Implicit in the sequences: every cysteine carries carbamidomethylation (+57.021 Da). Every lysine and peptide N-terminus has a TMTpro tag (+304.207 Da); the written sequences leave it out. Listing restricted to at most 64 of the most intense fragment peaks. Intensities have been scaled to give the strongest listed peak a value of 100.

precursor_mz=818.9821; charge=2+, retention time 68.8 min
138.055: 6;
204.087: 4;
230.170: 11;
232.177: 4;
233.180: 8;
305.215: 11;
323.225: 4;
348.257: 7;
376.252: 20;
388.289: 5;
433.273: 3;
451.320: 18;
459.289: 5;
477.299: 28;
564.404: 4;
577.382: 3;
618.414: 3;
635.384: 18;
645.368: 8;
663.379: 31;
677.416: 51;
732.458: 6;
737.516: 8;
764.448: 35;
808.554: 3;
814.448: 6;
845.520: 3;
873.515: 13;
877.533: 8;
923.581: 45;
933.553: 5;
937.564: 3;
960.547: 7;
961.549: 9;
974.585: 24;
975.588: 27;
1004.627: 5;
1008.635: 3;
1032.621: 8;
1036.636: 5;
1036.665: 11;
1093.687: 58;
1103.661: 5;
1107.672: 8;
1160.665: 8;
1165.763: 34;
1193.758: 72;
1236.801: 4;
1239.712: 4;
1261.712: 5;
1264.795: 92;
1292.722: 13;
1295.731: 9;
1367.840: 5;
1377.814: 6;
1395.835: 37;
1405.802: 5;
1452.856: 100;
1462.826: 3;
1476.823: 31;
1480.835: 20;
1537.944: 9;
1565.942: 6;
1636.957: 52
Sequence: ATWPLSPEK, 99%
Modified residues: only the fixed ones | Chemical formula: C64[13C]14H123N13[15N]4O20 | Matched intensity: 35% | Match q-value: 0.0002 | Species: Rattus norvegicus | Order not shown by the fragments: P7-E8
Ions assigned: whole tag = 305.215, a1 = 348.257, b1 = 376.252, y1 = 451.320, b2-H2O = 459.289, b2 = 477.299, a3 = 635.384, b3-H2O = 645.368, b3 = 663.379, y3 = 677.416, y4 = 764.448, a5 = 845.520, b5 = 873.515, y5 = 877.533, b6 = 960.547, y6 = 974.585, y6 isotope = 975.588, y7 = 1160.665, y8 = 1261.712, precursor = 1636.957

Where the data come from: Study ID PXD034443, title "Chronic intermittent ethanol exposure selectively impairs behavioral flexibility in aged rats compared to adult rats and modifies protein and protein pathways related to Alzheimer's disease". The biological source of the sample is Rattus norvegicus. Experimental condition: material: hippocampus; time: aged (70 weeks old at start); tmt mix: ethanol gavage and water gavage rats; fraction: 12. Digest: trypsin. The instrument used was Q Exactive HF.